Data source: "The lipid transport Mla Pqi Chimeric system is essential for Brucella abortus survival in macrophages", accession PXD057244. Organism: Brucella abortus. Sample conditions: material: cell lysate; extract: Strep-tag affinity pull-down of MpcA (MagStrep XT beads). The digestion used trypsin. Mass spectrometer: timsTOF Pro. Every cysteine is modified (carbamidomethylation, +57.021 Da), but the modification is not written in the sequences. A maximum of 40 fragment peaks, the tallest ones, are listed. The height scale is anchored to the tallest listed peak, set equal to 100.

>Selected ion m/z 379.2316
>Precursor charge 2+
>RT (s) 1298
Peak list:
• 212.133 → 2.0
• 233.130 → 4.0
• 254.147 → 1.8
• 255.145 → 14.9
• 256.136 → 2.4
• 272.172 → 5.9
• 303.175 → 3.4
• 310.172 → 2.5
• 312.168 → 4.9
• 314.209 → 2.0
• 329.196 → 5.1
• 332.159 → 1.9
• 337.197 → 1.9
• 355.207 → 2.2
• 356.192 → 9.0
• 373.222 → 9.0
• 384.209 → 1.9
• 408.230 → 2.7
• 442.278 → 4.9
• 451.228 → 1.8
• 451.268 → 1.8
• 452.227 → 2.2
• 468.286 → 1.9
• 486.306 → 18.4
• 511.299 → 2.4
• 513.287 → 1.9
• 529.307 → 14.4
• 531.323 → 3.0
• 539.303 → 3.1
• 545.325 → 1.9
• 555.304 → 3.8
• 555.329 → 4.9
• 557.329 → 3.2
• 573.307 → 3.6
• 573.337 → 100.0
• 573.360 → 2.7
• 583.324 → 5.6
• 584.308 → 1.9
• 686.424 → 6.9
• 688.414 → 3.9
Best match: ALSLTPR (prob. 0.99)
Elemental formula: C33H60N10O10
Calculated monoisotopic mass: 756.4494 Da
Mass error: -1.0 ppm
Backbone bonds with an ion: 5 of 6
Taxon: Brucella abortus
Ions assigned: 254.147 is b3-18 | 255.145 is y2-17 | 272.172 is y2 | 314.209 is internal LSL | 355.207 is y3-18 | 356.192 is y3-17 | 373.222 is y3 | 468.286 is b5-18 | 486.306 is y4 | 555.329 is y5-18 | 573.337 is y5 | 686.424 is y6